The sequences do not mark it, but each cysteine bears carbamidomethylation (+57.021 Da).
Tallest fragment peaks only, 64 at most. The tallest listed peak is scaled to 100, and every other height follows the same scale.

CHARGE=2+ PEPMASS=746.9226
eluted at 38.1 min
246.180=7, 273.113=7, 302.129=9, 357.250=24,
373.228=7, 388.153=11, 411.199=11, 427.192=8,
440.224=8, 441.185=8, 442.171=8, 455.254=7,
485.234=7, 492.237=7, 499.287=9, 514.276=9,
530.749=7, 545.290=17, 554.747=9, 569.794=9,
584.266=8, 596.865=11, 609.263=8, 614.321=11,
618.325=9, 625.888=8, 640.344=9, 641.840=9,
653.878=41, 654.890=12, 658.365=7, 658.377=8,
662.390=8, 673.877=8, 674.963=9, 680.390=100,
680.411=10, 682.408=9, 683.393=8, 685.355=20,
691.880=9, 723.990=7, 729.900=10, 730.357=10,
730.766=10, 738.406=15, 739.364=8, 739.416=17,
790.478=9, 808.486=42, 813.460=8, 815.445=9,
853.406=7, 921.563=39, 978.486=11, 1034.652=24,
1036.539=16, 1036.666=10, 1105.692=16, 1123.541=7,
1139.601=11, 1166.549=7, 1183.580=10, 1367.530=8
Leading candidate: WGGSALLKPPEPIK [secure, 99%]
Mods: none; Calculated mass: 1491.8449 Da; Error: -9.6 ppm; Explained intensity: 46%; Stretches of unproven order: P9-E11, P12-I13
Peaks accounted for:
357.250 → y3
680.390 → y6
808.486 → y7
921.563 → y8
1034.652 → y9
1105.692 → y10
596.865 → y11(2+)
653.878 → y13(2+)
388.153 → b4
685.355 → b7
813.460 → b8
673.877 → b13(2+)
662.390 → y6-H2O
790.478 → y7-H2O
441.185 → b5-H2O
738.406 → prec-NH3(2+)

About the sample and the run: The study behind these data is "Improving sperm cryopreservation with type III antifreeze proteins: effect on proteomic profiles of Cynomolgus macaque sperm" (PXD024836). Recorded for this sample: organism: Macaca fascicularis; material: sperm. Enzymatic digestion was performed using trypsin. MS instrument: timsTOF Pro.